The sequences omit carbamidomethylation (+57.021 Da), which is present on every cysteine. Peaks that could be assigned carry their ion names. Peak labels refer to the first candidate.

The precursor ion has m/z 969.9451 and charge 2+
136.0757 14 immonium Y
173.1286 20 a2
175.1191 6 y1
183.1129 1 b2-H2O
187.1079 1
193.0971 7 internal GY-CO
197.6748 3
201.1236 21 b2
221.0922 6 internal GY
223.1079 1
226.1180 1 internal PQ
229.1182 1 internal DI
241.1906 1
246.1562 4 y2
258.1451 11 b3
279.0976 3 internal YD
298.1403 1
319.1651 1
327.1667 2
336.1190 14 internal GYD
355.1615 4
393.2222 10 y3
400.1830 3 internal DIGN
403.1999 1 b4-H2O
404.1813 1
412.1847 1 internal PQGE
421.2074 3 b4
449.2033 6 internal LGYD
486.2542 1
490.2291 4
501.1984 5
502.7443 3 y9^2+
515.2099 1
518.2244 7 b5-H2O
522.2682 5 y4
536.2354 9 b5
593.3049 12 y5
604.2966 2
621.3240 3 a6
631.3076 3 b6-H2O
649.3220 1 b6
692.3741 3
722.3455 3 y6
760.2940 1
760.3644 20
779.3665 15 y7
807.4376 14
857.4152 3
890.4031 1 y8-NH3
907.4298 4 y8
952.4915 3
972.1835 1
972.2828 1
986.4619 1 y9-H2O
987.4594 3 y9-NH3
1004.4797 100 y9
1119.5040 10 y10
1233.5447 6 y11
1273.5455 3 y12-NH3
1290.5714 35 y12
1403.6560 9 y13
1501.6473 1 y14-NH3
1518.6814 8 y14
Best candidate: SLGYDIGNDPQGEAEFAR
Chance of being right: 0.99
Close rivals: -
Mods: none
Formula: C83H123N23O31
Explained intensity: 83%
Bond coverage: 16 of 17
Source protein: Alpha-actinin-1 (ACTN1, P12814)
Observed mass: 1937.876 Da
Order not shown by the fragments: S1-L2

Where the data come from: Organism of origin: Homo sapiens. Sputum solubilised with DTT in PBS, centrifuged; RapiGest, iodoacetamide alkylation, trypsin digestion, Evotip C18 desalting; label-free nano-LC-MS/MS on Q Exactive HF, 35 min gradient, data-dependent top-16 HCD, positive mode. Experimental condition: material: sputum. For digestion, trypsin was used. Mass spectrometer: Q Exactive HF.